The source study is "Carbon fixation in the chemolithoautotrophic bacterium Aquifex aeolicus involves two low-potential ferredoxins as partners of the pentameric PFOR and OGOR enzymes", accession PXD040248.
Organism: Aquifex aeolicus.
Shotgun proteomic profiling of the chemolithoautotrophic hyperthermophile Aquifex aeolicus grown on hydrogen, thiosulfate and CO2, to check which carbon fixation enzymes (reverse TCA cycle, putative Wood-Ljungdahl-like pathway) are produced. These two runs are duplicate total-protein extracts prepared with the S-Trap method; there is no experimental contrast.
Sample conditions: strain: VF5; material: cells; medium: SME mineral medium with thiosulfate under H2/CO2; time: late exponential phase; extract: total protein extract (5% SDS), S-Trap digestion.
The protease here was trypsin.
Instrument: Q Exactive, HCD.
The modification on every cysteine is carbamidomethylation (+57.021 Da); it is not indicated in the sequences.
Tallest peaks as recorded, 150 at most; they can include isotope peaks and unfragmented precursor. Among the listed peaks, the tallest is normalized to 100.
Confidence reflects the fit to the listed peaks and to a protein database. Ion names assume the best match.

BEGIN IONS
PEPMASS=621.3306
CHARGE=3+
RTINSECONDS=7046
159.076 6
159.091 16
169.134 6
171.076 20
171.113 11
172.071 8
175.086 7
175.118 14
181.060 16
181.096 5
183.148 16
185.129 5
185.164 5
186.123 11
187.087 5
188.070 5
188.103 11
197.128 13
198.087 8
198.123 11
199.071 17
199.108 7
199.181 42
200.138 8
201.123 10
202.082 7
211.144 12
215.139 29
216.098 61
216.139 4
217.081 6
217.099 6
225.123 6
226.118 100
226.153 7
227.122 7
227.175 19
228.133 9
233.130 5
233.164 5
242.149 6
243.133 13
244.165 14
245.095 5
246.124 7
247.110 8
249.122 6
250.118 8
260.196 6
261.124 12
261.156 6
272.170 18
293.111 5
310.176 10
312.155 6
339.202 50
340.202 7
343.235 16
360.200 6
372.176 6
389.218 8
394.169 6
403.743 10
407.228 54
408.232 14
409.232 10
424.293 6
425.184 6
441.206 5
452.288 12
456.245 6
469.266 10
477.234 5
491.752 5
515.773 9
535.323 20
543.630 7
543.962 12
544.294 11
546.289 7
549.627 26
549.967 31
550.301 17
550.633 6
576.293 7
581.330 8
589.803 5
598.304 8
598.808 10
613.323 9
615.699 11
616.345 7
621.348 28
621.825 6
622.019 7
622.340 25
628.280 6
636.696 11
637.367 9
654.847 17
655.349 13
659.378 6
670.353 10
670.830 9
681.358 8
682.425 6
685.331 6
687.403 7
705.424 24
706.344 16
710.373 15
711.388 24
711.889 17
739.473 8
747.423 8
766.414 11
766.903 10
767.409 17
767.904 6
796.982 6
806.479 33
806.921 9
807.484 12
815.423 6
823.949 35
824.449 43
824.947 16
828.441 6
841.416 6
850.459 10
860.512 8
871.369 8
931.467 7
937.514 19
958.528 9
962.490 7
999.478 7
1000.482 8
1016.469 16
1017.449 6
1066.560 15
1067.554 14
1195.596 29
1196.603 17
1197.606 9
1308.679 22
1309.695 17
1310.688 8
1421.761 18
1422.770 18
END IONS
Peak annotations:
310.176	y2 +YK
407.228	y3 +P
535.323	y4 +K
705.424	y6 +GI
806.479	y7 +T
403.743	y7 2+
937.514	y8 +M
469.266	y8 2+
1066.560	y9 +E
1195.596	y10 +E
598.304	y10 2+
1308.679	y11 +I
654.847	y11 2+
1421.761	y12 +I
711.388	y12 2+
823.949	y14 2+ +PQ
216.098	b2 +TN
441.206	b4 +PQ
389.218	y3-H2O
766.414	y13-H2O 2+
766.903	y13-NH3 2+
815.423	y14-NH3 2+
198.087	b2-H2O
199.071	b2-NH3
188.103	a2
339.202	internal PQI
372.176	internal IEE
452.288	internal PQII
581.330	internal PQIIE
710.373	internal PQIIEE
217.099	b2 iso1
408.232	y3 iso1
598.808	y10 2+ iso1
655.349	y11 2+ iso1
711.889	y12 2+ iso1
767.409	y13-NH3 2+ iso1
767.904	y13-NH3 2+ iso2
807.484	y7 iso1
824.449	y14 2+ iso1
824.947	y14 2+ iso2
1196.603	y10 iso1
1197.606	y10 iso2
1422.770	y12 iso1
Proposed sequence: TNPQIIEEMTGIKPYK
Posterior probability: 0.99
Mods: none; Chemical formula: C83H136N20O26S; Theoretical neutral mass: 1860.9655 Da; Precursor error: +2.4 ppm; Cleavages seen: 11 of 15; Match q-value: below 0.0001; Precursor neutral mass: 1860.970 Da